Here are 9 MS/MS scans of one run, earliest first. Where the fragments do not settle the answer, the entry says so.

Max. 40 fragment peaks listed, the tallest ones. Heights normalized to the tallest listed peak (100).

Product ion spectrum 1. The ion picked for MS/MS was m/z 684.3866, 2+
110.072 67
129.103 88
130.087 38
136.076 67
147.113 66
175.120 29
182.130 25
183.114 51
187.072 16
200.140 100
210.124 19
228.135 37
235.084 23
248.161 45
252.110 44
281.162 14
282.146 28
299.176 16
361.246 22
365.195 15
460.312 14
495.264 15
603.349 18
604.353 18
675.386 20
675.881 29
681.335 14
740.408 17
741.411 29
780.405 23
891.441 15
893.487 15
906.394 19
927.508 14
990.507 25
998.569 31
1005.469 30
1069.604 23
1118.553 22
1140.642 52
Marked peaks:
H immonium 110.07
y1-H2O 129.10
y1-NH3 130.09
y1 147.11
a2 200.14
b2-H2O 210.12
b2 228.14
y2 248.16
b3-H2O 281.16
b3-NH3 282.15
b3 299.18
y3 361.25
y4 460.31
b11-H2O(2+) 495.26
precursor-H2O(2+) 675.39
precursor-NH3(2+) 675.88
b10-NH3 891.44
b11-NH3 990.51
y10 998.57
y11 1069.60
y12 1140.64
Proposed sequence: QVAAGGTHSVVLTK (prob. 0.99)
Mods: none
Mass error: +1.3 ppm
Bonds covered: 7 of 13
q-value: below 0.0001

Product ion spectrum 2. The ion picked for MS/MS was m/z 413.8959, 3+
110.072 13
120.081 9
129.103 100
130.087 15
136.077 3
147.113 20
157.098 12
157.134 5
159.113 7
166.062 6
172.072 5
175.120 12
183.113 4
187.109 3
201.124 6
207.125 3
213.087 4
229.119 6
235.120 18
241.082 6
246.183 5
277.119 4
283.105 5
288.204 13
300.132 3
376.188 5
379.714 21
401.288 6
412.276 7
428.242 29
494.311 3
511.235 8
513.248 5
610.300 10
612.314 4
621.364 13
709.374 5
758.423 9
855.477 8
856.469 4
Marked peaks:
H immonium 110.07
F immonium 120.08
a2 129.10
y1-NH3 130.09
y1 147.11
b2 157.10
internal ID-CO 201.12
internal PH-CO 207.13
internal DP 213.09
internal ID 229.12
internal PH 235.12
y2 246.18
internal FE 277.12
internal FEV 376.19
y6(2+) 379.71
y7(2+) 428.24
internal PHFE 511.24
internal HFEV 513.25
internal PHFEV 610.30
y5 621.36
internal PHFEVV 709.37
y6 758.42
y7 855.48
Proposed sequence: GVIDPHFEVVK (prob. 0.99)
Mods: none
Mass error: -0.0 ppm
Bonds covered: 6 of 10
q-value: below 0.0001

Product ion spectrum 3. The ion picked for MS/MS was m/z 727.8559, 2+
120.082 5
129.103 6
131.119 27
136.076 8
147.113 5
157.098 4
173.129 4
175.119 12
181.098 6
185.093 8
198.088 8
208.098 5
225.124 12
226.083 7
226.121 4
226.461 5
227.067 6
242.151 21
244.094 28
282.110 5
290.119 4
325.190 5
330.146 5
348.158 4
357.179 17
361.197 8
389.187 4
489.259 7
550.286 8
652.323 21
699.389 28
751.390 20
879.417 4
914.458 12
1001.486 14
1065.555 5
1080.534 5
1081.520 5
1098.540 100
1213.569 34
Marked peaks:
Y immonium 136.08
internal PS-CO 157.10
y1 175.12
internal PS 185.09
b2-NH3 225.12
b2 242.15
internal QD 244.09
internal PSY-H2O 330.15
internal PSY 348.16
b3 357.18
y2 361.20
y3 489.26
y4 652.32
y5 751.39
y6 914.46
y7 1001.49
y8-H2O 1080.53
y8-NH3 1081.52
y8 1098.54
y9 1213.57
Proposed sequence: IQDPSYVYQWR (prob. 0.99)
Mods: none
Mass error: -1.2 ppm
Bonds covered: 9 of 10
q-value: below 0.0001

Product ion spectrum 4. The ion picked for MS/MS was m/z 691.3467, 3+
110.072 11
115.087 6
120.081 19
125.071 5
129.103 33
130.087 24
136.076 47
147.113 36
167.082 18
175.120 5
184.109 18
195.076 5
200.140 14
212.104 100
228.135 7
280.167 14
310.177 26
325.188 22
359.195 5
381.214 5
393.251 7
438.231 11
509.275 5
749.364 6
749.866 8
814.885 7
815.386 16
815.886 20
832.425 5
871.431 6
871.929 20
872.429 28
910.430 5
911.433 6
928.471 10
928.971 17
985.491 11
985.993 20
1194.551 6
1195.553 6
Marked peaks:
H immonium 110.07
y1-H2O 129.10
y1-NH3 130.09
y1 147.11
a2 184.11
b2-NH3 195.08
b2 212.10
y3 359.20
Proposed sequence: NPSGIDILHHIENWSPDK (prob. 0.60)

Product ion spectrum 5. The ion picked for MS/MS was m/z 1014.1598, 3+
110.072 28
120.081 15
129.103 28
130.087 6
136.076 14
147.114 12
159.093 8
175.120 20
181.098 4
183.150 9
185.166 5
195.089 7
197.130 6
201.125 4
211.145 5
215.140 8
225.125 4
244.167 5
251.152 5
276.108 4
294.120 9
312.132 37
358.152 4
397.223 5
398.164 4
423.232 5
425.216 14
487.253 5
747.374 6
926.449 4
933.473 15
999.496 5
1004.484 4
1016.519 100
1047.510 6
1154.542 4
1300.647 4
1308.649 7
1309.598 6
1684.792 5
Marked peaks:
H immonium 110.07
F immonium 120.08
y1-H2O 129.10
y1-NH3 130.09
Y immonium 136.08
y1 147.11
b3-H2O 294.12
b3 312.13
a4 397.22
y3 423.23
b4 425.22
y8 933.47
y9 1047.51
b24-H2O(2+) 1300.65
y23(2+) 1308.65
Proposed sequence: SSHLPLTQYDHALDTNSLNPGDQIFEK (prob. 0.60)

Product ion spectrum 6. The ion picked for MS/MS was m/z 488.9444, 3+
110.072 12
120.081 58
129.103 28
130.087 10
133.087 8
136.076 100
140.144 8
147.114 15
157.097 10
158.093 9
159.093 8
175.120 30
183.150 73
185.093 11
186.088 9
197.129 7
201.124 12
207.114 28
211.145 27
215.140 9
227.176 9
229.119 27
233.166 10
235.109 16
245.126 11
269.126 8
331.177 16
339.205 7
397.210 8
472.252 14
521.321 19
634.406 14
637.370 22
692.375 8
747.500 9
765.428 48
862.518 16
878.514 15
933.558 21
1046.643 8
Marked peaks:
F immonium 120.08
y1-H2O 129.10
y1-NH3 130.09
Y immonium 136.08
y1 147.11
internal SP-CO 157.10
internal PL-CO 183.15
internal SP 185.09
internal DL-CO 201.12
a2 207.11
internal PL 211.15
internal LL 227.18
internal DL 229.12
b2 235.11
internal PLAD 397.21
y4 521.32
y5 634.41
y7 862.52
y8 933.56
y9 1046.64
Proposed sequence: YASPLADLLAFRK (prob. 0.99)
Mods: none
Mass error: -1.6 ppm
Bonds covered: 7 of 12
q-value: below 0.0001

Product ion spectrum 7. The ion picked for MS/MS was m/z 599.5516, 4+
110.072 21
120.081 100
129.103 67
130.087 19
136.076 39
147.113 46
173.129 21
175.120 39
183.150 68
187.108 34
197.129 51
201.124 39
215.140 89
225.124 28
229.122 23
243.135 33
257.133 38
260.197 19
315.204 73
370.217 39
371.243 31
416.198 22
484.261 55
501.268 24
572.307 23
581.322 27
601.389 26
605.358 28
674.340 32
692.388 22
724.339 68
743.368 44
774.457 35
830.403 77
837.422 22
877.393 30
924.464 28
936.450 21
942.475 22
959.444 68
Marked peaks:
H immonium 110.07
F immonium 120.08
y1 175.12
y3 371.24
b5-H2O 581.32
y5 605.36
y6 692.39
b8-H2O 924.46
y8 936.45
b8 942.48
Proposed sequence: KIDELVEDAVEFADESPHPVR (prob. 0.90)
Mods: none
Mass error: +2.9 ppm
Bonds covered: 6 of 20
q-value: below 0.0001

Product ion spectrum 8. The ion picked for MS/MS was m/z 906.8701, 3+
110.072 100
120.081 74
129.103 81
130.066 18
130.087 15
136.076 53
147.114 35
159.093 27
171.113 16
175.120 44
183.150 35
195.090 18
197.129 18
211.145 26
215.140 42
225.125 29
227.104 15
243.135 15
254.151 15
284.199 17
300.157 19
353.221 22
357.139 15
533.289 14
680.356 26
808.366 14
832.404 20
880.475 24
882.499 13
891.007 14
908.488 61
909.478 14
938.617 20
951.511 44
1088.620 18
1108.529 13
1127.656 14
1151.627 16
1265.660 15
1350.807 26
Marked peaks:
H immonium 110.07
y1-H2O 129.10
y1-NH3 130.09
y1 147.11
b2 171.11
b3 284.20
b17(2+) 891.01
y9 938.62
b21(2+) 1088.62
y13 1350.81
Proposed sequence: IGLLHTLATLPTHPESVPINALIAVK (prob. 0.60)

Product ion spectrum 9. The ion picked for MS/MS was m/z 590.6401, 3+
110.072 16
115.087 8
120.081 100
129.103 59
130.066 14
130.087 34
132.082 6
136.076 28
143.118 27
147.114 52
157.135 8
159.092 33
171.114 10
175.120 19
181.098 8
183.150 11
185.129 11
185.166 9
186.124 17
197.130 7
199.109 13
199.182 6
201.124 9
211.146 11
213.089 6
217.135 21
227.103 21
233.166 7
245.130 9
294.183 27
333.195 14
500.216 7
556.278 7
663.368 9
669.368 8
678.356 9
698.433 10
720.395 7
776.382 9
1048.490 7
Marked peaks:
F immonium 120.08
y1-H2O 129.10
y1-NH3 130.09
a2 143.12
y1 147.11
b2 171.11
y2 294.18
y4 556.28
y5 669.37
y12(2+) 678.36
Proposed sequence: GLPFSAGKDDILDFFK (prob. 0.90)
Mods: none
Mass error: -2.9 ppm
Bonds covered: 6 of 15
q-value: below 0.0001

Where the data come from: The proteins had been digested by trypsin. Frag. method: HCD.